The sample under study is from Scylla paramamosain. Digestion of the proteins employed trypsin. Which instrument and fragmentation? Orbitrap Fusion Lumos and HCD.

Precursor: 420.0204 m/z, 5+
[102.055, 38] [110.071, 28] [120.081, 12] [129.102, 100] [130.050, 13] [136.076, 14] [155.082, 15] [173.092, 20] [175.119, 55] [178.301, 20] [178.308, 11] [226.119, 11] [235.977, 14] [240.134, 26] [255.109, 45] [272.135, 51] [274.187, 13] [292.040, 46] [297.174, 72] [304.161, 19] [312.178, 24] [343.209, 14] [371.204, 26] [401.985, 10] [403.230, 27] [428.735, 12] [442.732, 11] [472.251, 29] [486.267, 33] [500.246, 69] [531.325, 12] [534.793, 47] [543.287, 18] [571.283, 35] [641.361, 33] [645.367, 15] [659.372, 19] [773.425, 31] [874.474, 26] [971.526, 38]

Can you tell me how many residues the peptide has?
19 residues.

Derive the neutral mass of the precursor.
The m/z less the proton mass (1.00728), all multiplied by 5, is 2095.066 Da.

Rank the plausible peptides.
DRVEAEAEKPPTGANKVER
ID confidence: very strong

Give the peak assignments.
102.055,Imm-E
175.119,y1
255.109,b2-17
272.135,b2
304.161,y2
343.209,a3
371.204,b3
403.230,y3
428.735,y8-18(2+)
472.251,a4
486.267,y9(2+)
500.246,b4
531.325,y4
534.793,y10(2+)
543.287,a5
571.283,b5
645.367,y5
773.425,y7
874.474,y8
971.526,y9

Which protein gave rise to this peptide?
protein-glutamine gamma-glutamyltransferase (O3P69_015979, A0AAW0T978), residues 29 to 47.